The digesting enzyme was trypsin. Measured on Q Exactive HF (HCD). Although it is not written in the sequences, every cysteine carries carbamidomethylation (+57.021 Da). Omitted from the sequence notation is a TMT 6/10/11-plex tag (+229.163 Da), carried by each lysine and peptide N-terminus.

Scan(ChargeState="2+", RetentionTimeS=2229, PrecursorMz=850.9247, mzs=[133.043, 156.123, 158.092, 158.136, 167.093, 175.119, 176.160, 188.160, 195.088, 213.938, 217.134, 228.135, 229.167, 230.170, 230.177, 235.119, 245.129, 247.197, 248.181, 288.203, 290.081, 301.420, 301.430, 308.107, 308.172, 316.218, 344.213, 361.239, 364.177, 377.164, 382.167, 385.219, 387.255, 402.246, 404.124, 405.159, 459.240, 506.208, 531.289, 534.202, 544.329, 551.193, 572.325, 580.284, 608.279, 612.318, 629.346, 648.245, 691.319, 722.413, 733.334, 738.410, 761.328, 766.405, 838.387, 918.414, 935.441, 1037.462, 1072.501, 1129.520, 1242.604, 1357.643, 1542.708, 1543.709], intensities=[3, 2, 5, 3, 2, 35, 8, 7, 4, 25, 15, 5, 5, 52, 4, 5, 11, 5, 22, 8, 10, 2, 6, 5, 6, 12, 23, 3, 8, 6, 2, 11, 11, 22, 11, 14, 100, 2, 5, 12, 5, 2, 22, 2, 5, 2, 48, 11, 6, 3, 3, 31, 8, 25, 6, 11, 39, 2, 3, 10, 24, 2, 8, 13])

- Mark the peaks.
  175.119 (y1+); 288.203 (y2+); 402.246 (y3+); 531.289 (y4+); 691.319 (y5+); 838.387 (y6+); 935.441 (y7+); 1072.501 (y8+); 1129.520 (y9+); 1242.604 (y10+); 1357.643 (y11+); 344.213 (b1+); 459.240 (b2+); 572.325 (b3+); 629.346 (b4+); 766.405 (b5+); 158.092 (y1-NH3+); 385.219 (y3-NH3+); 918.414 (y7-NH3+); 612.318 (b4-NH3+); 316.218 (a1+); 544.329 (a3+); 738.410 (a5+); 167.093 (int(GH-CO)); 195.088 (int(GH)); 217.134 (int(PF-CO)); 228.135 (int(NL)); 235.119 (int(HP)); 245.129 (int(PF)); 290.081 (int(CE)); 308.107 (int(FC)); 308.172 (int(LGH)); 404.124 (int(CEN)); 405.159 (int(PFC)); 534.202 (int(PFCE)); 551.193 (int(FCEN)); 648.245 (int(PFCEN)); 761.328 (int(PFCENL)); 133.043 (C(cam) immonium); 230.170 (cleaved tag)

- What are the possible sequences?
  NDLGHPFCENLR (0.99)

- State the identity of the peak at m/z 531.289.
  The ion y4+ gives the peak at m/z 531.289; it corresponds to the last 4 residues (ENLR), charge 1+.

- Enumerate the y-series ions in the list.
  y1, y2, y3, y4, y5, y6, y7, y8, y9, y10 and y11.